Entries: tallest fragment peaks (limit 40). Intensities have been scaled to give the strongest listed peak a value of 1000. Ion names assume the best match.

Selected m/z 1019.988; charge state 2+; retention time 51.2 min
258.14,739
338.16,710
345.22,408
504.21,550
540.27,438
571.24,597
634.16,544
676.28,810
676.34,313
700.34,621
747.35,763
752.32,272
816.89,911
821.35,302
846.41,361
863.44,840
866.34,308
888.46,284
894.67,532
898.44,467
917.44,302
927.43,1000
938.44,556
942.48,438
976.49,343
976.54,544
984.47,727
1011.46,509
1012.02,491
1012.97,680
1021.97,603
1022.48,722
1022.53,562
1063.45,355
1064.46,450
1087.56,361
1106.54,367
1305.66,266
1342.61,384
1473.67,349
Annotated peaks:
345.22  y3 +VAR
863.44  y7
976.54  y8 +I
1305.66  y11 +SLE
504.21  b4
821.35  b7 +TES
1063.45  b9 +LE
846.41  y7-NH3
1087.56  y9-H2O
816.89  y14-H2O++
1011.46  precursor-NH3++
Call: MKEDTESLEIFQNEVAR
Est. probability: 0.75
Other possibilities: none
Measured neutral mass: 2037.961 Da

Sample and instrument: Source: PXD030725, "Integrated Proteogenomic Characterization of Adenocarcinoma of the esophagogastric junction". Source species: Homo sapiens. Digestion of the proteins employed trypsin. The data come from autoflex.